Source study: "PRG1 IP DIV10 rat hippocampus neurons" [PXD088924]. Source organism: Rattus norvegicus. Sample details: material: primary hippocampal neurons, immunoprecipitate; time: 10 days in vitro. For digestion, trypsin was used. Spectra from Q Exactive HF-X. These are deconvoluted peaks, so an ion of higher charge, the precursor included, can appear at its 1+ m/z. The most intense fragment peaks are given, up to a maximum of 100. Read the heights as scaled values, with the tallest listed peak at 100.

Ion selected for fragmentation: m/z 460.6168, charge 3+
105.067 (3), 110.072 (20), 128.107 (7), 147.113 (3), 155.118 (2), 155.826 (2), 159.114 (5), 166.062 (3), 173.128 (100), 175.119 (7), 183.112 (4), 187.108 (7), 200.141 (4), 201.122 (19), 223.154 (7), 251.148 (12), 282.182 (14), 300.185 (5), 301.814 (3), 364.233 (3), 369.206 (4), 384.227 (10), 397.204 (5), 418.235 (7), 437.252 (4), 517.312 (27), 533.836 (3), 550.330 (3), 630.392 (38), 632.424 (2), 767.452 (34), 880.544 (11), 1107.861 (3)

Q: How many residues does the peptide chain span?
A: It has 13 residues.

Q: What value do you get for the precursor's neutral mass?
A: 1378.829 Da. Working: subtract the proton mass 1.00728 from the m/z, then multiply by 3.

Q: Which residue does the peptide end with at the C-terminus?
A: R (arginine).

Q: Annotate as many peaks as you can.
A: [(175.119, "y1 +R"), (418.235, "y4 +TAA"), (517.312, "y5 +V"), (630.392, "y6 +L"), (767.452, "y7 +H"), (384.227, "y7^2"), (880.544, "y8 +I"), (201.122, "b2 +SI"), (183.112, "b2-18"), (173.128, "a2"), (159.114, "SV-28 internal"), (187.108, "SV internal"), (223.154, "IH-28 internal"), (251.148, "IH internal"), (364.233, "IHL internal"), (437.252, "SVIH internal"), (110.072, "imm. H")]

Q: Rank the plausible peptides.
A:
1) SIISVIHLVTAAR [high]

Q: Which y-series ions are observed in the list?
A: y1, y4, y5, y6, y7 and y8.